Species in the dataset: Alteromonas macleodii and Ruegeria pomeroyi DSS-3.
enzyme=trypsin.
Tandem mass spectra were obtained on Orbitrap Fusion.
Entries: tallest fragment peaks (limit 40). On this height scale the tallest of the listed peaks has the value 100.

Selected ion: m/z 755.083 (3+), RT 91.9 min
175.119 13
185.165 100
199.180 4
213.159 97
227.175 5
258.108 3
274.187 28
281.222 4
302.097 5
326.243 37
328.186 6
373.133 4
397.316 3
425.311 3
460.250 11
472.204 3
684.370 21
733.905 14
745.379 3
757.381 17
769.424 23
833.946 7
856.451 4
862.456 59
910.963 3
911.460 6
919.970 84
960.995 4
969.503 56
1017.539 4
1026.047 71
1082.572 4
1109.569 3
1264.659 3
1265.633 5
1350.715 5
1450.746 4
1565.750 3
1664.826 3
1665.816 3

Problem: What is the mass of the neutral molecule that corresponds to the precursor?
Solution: Evaluating 3 × (m/z − 1.00728) gives 2262.227 Da.

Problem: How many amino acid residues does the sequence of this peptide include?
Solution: 22 residues long.

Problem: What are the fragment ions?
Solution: 175.119 [y1] | 185.165 [a2] | 199.180 [IL-CO internal] | 213.159 [b2] | 227.175 [IL internal] | 258.108 [GEA internal] | 274.187 [y2] | 302.097 [DGE internal] | 326.243 [b3] | 328.186 [LVD internal] | 373.133 [DGEA internal] | 397.316 [a4] | 425.311 [b4] | 460.250 [y4] | 684.370 [y13^2+] | 733.905 [y14^2+] | 757.381 [y7] | 769.424 [y15^2+] | 833.946 [y16^2+] | 856.451 [y8] | 862.456 [y17^2+] | 910.963 [y18-H2O^2+] | 911.460 [y18-NH3^2+] | 919.970 [y18^2+] | 960.995 [y19-NH3^2+] | 969.503 [y19^2+] | 1017.539 [y20-NH3^2+] | 1026.047 [y20^2+] | 1109.569 [y10-NH3] | 1350.715 [y13-NH3]

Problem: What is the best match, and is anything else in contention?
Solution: {"VILVDGEAVGAINRVPAEGEVR": "99%"}

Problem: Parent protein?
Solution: Glutathione synthetase (gshB, Q5LWE1, Ruegeria pomeroyi), residues 209 to 230.

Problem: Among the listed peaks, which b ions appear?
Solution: b2, b3 and b4.

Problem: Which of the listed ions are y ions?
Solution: y1, y2, y4, y7, y8, y13, y14, y15, y16, y17, y18, y19 and y20.

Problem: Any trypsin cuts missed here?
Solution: The chain stayed uncut after R14, which makes 1.